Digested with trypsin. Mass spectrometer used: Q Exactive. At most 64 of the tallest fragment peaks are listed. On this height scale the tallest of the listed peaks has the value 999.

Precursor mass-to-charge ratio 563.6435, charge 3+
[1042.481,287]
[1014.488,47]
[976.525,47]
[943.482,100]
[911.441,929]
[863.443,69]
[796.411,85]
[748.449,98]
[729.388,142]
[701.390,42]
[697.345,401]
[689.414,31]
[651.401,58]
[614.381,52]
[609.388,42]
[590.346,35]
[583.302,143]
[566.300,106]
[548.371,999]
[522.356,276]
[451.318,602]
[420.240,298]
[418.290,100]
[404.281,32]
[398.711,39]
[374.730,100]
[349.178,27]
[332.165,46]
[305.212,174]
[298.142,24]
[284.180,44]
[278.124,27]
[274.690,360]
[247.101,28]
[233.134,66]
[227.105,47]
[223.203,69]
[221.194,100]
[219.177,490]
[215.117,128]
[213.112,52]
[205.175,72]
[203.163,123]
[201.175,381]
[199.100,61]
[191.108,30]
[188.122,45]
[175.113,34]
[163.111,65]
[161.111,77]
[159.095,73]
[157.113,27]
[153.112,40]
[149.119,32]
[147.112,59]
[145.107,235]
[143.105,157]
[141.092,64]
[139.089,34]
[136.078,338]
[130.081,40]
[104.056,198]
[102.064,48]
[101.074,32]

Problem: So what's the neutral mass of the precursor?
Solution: The m/z less the proton mass (1.00728), all multiplied by 3, is 1687.909 Da.

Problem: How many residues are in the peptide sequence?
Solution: It contains 9 residues.

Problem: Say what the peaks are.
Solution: y1 = 451.318, y2 = 548.371, y2++ = 274.690, b1 = 420.240, b2 = 583.302, b3 = 697.345, b4 = 796.411, b5 = 911.441, b6 = 1042.481, a6 = 1014.488, imm. Y = 136.078, intact tag = 305.212

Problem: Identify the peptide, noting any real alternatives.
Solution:
1) (itraq8)-DYNVDMVPK(itraq8) (confidence 0.99)

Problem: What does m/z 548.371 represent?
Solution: The ion observed at m/z 548.371 is y2. It represents the last 2 residues (PK), charge 1+.